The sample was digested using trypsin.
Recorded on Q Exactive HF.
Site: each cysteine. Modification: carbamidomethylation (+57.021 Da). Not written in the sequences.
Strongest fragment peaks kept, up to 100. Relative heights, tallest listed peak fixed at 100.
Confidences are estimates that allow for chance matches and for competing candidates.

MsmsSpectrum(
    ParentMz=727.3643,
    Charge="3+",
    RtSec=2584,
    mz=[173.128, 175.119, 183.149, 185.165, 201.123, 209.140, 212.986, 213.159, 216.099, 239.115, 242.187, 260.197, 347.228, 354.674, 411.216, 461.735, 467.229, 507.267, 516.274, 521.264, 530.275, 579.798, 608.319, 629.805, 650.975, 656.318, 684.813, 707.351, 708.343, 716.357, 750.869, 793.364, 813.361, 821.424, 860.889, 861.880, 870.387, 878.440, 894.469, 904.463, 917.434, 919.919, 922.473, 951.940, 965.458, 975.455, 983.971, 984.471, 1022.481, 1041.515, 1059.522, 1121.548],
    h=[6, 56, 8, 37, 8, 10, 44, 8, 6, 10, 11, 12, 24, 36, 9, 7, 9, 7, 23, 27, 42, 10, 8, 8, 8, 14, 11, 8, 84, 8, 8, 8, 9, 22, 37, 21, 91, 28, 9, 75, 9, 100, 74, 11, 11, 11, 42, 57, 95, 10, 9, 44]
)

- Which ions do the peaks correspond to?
  260.197 is y2 +LK | 347.228 is y3 +S | 878.440 is y7 | 965.458 is y8 +S | 1022.481 is y9 +G | 1121.548 is y10 +V | 629.805 is y11++ +H | 708.343 is b6 | 354.674 is b6++ | 821.424 is b7 +I | 411.216 is b7++ | 922.473 is b8 +T | 461.735 is b8++ | 1059.522 is b9 +H | 530.275 is b9++ | 579.798 is b10++ +V | 608.319 is b11++ +G | 716.357 is b13++ +SE | 860.889 is b15++ +CE | 917.434 is b16++ +L | 242.187 is y2-H2O | 239.115 is b4-NH3++ | 904.463 is b8-H2O | 1041.515 is b9-H2O | 521.264 is b9-H2O++ | 707.351 is b13-H2O++ | 951.940 is b17-H2O++ | 173.128 is internal-LS-CO | 201.123 is internal-LS

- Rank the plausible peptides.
  HREAVDITHVGSECELSLK
Estimated probability: 0.99

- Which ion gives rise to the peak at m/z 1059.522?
  m/z 1059.522 is assigned as b9, that is, the first 9 residues (HREAVDITH), charge 1+.

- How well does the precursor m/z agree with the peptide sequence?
  Calculated m/z: 727.3637; error: +0.9 ppm.